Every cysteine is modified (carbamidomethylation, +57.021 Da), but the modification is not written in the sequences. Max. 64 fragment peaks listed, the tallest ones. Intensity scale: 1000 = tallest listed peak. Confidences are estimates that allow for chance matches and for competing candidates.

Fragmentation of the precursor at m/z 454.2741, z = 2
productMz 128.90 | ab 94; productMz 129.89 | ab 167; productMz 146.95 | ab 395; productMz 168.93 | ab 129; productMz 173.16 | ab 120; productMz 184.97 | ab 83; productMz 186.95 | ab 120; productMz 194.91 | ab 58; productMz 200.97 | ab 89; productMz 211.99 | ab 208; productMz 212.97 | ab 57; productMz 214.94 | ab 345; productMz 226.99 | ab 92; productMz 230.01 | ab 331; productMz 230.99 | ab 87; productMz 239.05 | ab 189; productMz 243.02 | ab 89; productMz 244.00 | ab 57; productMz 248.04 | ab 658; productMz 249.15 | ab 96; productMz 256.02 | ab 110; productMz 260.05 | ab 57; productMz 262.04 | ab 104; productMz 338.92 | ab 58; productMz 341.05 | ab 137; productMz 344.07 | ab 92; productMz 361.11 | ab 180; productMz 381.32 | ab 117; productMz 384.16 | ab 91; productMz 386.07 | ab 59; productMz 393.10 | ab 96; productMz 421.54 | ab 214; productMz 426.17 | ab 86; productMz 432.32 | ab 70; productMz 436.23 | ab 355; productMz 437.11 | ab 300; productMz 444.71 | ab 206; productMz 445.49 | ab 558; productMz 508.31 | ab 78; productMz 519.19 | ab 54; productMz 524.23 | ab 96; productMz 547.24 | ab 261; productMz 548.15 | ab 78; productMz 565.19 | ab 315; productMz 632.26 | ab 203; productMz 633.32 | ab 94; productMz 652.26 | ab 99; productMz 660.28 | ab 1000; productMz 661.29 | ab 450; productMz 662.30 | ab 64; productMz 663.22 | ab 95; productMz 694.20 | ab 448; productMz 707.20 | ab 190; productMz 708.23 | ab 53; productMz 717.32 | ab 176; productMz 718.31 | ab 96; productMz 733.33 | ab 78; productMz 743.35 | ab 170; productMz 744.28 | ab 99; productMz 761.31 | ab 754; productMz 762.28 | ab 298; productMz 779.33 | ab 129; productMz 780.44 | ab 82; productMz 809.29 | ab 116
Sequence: VRQYLTK
How sure: 0.99
Mods: none
Molecular formula: C41H70N12O11
Monoisotopic mass: 906.5287 Da
Error: +5.4 ppm
Intensity explained: 52%
Bonds covered: 5 of 6
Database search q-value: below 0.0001
Protein: Small ribosomal subunit protein uS3 (rpsC, P0A7V5)
Position in protein: 39-45
Order not fixed by the main ion series: V1-R2
Annotated peaks:
- y1, 146.95
- y2, 248.04
- y3, 361.11
- y4, 524.23
- y5, 652.26
- b2, 256.02
- b3, 384.16
- b4, 547.24
- b5, 660.28
- b6, 761.31
- y2-H2O, 230.01
- y3-NH3, 344.07
- b2-NH3, 239.05
- b6-H2O, 743.35
- a4, 519.19
- a5, 632.26
- a6, 733.33
- prec-H2O++, 445.49
- b4 isotope, 548.15
- b5 isotope, 661.29
- b6 isotope, 762.28

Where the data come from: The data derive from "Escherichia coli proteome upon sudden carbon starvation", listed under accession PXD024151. Derived from Escherichia coli. Digestion of the proteins employed trypsin. Fragment spectra were generated by CID and measured on LTQ Orbitrap Elite. MS2 resolution: low (0.5 m/z tolerance).